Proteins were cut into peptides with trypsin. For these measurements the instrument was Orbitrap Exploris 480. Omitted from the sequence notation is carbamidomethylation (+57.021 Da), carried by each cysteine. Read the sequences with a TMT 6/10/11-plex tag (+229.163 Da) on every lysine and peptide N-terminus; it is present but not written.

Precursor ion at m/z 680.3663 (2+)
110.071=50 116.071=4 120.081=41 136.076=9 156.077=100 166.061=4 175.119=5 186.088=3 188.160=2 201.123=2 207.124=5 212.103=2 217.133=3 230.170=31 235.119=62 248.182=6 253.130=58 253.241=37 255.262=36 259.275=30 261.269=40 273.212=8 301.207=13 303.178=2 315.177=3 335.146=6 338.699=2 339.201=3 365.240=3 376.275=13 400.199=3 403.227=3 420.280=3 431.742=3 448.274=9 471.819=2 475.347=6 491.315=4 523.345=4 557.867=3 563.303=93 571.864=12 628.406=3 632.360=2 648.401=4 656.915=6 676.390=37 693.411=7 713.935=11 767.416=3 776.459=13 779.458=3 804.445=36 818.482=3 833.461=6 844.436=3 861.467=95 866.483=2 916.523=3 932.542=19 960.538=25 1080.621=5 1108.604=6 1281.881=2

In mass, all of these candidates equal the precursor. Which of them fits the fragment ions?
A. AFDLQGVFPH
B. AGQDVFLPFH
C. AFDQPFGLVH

AFDLQGVFPH (A). b and y ions that find a matching peak: 10 for A, 4 for B and 4 for C.

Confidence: secure, 99%
Assigned peaks:
110.071  immonium H
120.081  immonium F
156.077  y(1)
186.088  internal-QG
230.170  cleaved tag
235.119  y(2)-H2O
253.130  y(2)
273.212  a(1)
301.207  b(1)
400.199  y(3)
420.280  a(2)
448.274  b(2)
563.303  b(3)
676.390  b(4)
804.445  b(5)
844.436  b(6)-NH3
861.467  b(6)
932.542  a(7)
960.538  b(7)